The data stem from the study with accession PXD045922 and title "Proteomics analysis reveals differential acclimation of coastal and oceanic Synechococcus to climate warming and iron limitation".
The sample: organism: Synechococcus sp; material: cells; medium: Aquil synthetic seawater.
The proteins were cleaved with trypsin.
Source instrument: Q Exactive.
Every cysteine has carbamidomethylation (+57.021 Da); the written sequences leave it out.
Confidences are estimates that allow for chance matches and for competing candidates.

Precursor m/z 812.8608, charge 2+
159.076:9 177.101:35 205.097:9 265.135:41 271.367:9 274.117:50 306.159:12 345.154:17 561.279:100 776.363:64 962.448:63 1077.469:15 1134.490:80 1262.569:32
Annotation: 306.16 = y(2), 561.28 = y(5), 776.36 = y(7), 962.45 = y(8), 1077.47 = y(9), 1134.49 = y(10), 1262.57 = y(11), 205.10 = b(2), 274.12 = b(3)-H2O, 345.15 = b(4)-H2O, 177.10 = a(2), 159.08 = int(SA)
Likeliest peptide: GFSAQGDWSQPASMR, 0.99
Calculated mass: 1623.7100 Da | Mass error: -1.8 ppm | Matched intensity: 91% | Cleavages seen: 8 of 14 | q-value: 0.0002 | Order taken from the database: G1-F2, S3-A4, S9-Q10, P11-S13, M14-R15